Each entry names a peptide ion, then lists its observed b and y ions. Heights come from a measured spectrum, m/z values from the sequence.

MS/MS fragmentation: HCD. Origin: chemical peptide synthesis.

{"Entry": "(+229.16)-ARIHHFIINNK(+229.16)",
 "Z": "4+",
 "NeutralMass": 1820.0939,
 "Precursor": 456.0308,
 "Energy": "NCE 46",
 "peak_list": [[229.158, 8, "b2++"], [282.175, 1, "b5+++"], [285.700, 1, "b3++"], [301.207, 4, "b1"], [354.229, 45, "b4++"], [376.276, 31, "y1"], [422.759, 100, "b5++"], [457.308, 8, "b2"], [490.319, 19, "y2"], [496.293, 27, "b6++"], [552.835, 3, "b7++"], [570.393, 6, "b3"], [604.362, 20, "y3"], [707.451, 31, "b4"], [717.446, 3, "y4"], [844.510, 7, "b5"]]}

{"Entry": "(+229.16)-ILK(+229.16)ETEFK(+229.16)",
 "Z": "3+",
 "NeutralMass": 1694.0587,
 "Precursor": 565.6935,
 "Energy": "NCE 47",
 "peak_list": [[343.254, 100, "b1"], [376.276, 54, "y1"], [407.302, 6, "b3++"], [456.338, 46, "b2"], [471.823, 13, "b4++"], [522.347, 10, "b5++"], [523.344, 48, "y2"], [586.868, 10, "b6++"], [620.371, 6, "y6++"], [652.387, 15, "y3"], [676.913, 6, "y7++"], [753.434, 23, "y4"], [813.596, 2, "b3"], [882.477, 16, "y5"]]}

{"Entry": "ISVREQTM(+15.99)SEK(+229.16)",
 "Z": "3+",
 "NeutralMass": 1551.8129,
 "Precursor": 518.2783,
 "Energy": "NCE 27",
 "peak_list": [[201.123, 9, "b2"], [370.197, 11, "y4++"], [376.276, 33, "y1"], [407.725, 6, "b7++"], [420.720, 8, "y5++"], [481.242, 9, "b8++"], [505.318, 28, "y2"], [524.758, 6, "b9++"], [592.350, 61, "y3"], [627.321, 15, "y8++"], [676.856, 43, "y9++"], [713.394, 12, "b6"], [720.372, 100, "y10++"], [739.386, 5, "y4"], [814.442, 15, "b7"], [961.477, 5, "b8"]]}

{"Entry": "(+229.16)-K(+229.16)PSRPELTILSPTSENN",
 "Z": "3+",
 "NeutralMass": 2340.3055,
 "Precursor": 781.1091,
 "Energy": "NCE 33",
 "peak_list": [[133.061, 13, "y1"], [247.104, 20, "y2"], [294.218, 4, "b1++"], [376.146, 1, "y3"], [463.178, 2, "y4"], [464.311, 3, "b4++"], [577.358, 6, "b6++"], [587.428, 12, "b1"], [633.900, 2, "b7++"], [661.279, 9, "y6"], [684.424, 19, "b8++"], [740.966, 35, "b9++"], [748.311, 2, "y7"], [797.508, 65, "b10++"], [841.024, 100, "b11++"], [889.551, 3, "b12++"], [940.074, 25, "b13++"], [983.591, 11, "b14++"], [1048.112, 20, "b15++"], [1105.133, 5, "b16++"], [1594.009, 2, "b10"]]}

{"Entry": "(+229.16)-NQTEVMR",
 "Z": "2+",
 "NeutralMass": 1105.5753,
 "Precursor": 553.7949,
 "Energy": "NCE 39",
 "peak_list": [[175.119, 100, "y1"], [306.159, 15, "y2"], [344.213, 16, "b1"], [405.228, 29, "y3"], [472.272, 17, "b2"], [534.270, 7, "y4"], [573.319, 15, "b3"], [635.318, 7, "y5"], [702.362, 85, "b4"], [763.377, 8, "y6"], [801.430, 37, "b5"], [932.471, 17, "b6"]]}

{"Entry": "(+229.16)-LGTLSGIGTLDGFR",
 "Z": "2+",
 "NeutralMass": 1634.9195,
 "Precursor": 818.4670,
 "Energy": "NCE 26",
 "peak_list": [[175.119, 6, "y1"], [343.254, 16, "b1"], [379.209, 100, "y3"], [400.276, 4, "b2"], [494.236, 2, "y4"], [501.323, 5, "b3"], [614.407, 8, "b4"], [701.440, 6, "b5"], [708.367, 2, "y6"], [758.461, 2, "b6"], [765.389, 6, "y7"], [871.545, 8, "b7"], [928.567, 2, "b8"], [935.495, 4, "y9"], [1022.527, 5, "y10"], [1135.611, 2, "y11"], [1257.725, 22, "b11"], [1293.680, 5, "y13"]]}

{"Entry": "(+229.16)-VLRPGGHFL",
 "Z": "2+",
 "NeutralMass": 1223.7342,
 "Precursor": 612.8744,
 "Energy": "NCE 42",
 "peak_list": [[132.102, 5, "y1"], [279.170, 29, "y2"], [329.239, 84, "b1"], [376.753, 7, "b5++"], [405.263, 31, "b6++"], [416.229, 27, "y3"], [442.323, 45, "b2"], [473.793, 100, "b7++"], [530.272, 4, "y5"], [547.327, 27, "b8++"], [598.424, 11, "b3"], [627.325, 93, "y6"], [752.498, 7, "b5"], [783.426, 18, "y7"], [809.519, 27, "b6"], [896.510, 35, "y8"], [946.578, 15, "b7"]]}

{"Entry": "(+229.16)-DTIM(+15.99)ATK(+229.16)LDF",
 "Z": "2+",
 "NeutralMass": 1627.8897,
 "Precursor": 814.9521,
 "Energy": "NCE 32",
 "peak_list": [[345.197, 51, "b1"], [446.245, 42, "b2"], [559.329, 42, "b3"], [618.357, 32, "b7++"], [674.899, 19, "b8++"], [706.364, 13, "b4"], [732.413, 100, "b9++"], [751.455, 26, "y4"], [777.401, 9, "b5"], [852.503, 25, "y5"], [878.449, 4, "b6"], [923.540, 26, "y6"], [1070.575, 8, "y7"], [1183.659, 6, "y8"], [1284.707, 6, "y9"]]}

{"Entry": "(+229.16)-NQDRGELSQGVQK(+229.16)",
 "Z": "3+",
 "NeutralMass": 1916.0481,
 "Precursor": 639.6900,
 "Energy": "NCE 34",
 "peak_list": [[252.671, 4, "y2++"], [344.213, 22, "b1"], [372.204, 17, "b4++"], [376.276, 100, "y1"], [465.236, 36, "b6++"], [472.272, 15, "b2"], [504.334, 92, "y2"], [521.778, 7, "b7++"], [565.294, 11, "b8++"], [587.299, 65, "b3"], [603.403, 18, "y3"], [629.323, 26, "b9++"], [657.834, 49, "b10++"], [660.424, 80, "y4"], [665.886, 42, "y10++"], [707.368, 25, "b11++"], [743.400, 11, "b4"], [787.428, 10, "y12++"], [788.483, 18, "y5"], [875.515, 24, "y6"], [929.464, 14, "b6"], [988.599, 9, "y7"], [1042.548, 8, "b7"], [1129.580, 12, "b8"], [1174.663, 22, "y9"], [1257.639, 11, "b9"], [1314.660, 10, "b10"], [1413.728, 11, "b11"]]}